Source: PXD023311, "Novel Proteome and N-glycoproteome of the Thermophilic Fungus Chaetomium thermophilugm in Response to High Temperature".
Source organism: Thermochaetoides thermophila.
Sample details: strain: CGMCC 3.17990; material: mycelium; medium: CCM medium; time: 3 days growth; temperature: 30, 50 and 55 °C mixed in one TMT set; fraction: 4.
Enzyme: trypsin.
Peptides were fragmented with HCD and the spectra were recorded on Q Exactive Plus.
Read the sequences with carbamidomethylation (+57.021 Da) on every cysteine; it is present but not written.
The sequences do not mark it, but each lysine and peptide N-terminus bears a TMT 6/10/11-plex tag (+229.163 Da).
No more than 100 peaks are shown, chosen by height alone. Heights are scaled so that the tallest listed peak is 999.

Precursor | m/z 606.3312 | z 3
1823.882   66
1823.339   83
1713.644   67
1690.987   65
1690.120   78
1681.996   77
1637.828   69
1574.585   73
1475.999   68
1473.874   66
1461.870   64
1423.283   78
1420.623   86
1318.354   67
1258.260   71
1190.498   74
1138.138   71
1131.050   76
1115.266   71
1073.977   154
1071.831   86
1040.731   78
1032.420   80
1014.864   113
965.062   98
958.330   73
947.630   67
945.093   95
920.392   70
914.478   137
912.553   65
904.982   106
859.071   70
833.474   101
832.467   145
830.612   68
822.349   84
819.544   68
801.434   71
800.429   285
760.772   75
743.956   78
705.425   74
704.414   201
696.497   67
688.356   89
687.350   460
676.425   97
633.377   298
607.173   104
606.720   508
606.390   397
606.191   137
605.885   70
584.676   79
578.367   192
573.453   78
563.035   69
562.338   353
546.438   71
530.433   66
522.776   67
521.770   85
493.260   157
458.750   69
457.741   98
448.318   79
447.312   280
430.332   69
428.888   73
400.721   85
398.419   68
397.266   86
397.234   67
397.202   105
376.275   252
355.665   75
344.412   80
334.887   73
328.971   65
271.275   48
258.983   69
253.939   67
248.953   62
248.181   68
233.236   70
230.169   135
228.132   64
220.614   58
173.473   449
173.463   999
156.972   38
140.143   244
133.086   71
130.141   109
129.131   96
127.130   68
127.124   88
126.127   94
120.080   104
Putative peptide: AAEADLNAGAAADAK
Estimated confidence: 99%
Could also be: n/a
Mods: only the fixed ones
Molecular formula: C71[13C]8H131N19[15N]2O27
Monoisotopic mass: 1815.9732 Da
Error: -0.8 ppm
Intensity explained: 28%
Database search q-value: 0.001
Source protein: CRAL-TRIO domain-containing protein (CTHT_0016350, G0S286)
Taxon: Chaetomium thermophilum
Stretches of unproven order: A1-D5, G9-A10
Peak annotations: 126.127 is tag reporter, 127.124 is tag reporter, 127.130 is tag reporter, 129.131 is tag reporter, 130.141 is tag reporter, 230.169 is whole tag, 376.275 is y1, 447.312 is y2, 448.318 is y2 isotope, 562.338 is y3, 633.377 is y4, 687.350 is b5, 688.356 is b5 isotope, 704.414 is y5, 800.429 is b6, 801.434 is b6 isotope, 832.467 is y7, 833.474 is y7 isotope, 914.478 is b7